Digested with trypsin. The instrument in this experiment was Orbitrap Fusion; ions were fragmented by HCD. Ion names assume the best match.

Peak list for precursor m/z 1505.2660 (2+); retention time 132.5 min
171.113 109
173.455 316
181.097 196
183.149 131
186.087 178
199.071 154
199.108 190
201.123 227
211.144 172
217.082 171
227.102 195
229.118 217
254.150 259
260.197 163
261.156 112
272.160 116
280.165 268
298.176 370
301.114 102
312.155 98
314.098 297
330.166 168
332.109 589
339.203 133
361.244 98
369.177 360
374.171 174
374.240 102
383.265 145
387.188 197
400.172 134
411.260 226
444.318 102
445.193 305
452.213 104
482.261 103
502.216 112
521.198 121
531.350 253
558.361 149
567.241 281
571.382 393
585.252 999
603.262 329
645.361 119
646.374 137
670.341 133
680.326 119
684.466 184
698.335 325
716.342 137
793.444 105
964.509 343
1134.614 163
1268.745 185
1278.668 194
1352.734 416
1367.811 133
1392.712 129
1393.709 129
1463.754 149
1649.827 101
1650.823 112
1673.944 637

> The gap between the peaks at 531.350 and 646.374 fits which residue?
A difference of 115.024 is observed; it matches aspartate (D), residue mass 115.027.

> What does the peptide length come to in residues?
Residue count: 29.

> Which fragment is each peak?
199.071: b2-H2O, 217.082: b2, 254.150: internal LGT-H2O, 260.197: y2, 272.160: internal LGT, 280.165: internal PTV-H2O, 298.176: internal PTV, 312.155: internal TDL-H2O, 314.098: b3-H2O, 330.166: internal TDL, 332.109: b3, 387.188: internal TDLG, 411.260: internal IPTV, 444.318: y4, 445.193: b4, 502.216: b5, 531.350: y5, 585.252: b6-H2O, 603.262: b6, 645.361: internal PTVIYA, 646.374: y6, 698.335: b7-H2O, 716.342: b7, 793.444: y7, 964.509: y9, 1134.614: y11, 1278.668: y13, 1392.712: y14, 1393.709: y14 iso1, 1463.754: y15, 1649.827: y16, 1650.823: y16 iso1

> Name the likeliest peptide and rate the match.
DTDLGTIPTVIYAWANGSGIGNFDSALLK
Match probability: 0.99
Could also be: none in contention

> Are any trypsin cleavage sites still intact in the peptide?
Count: 0.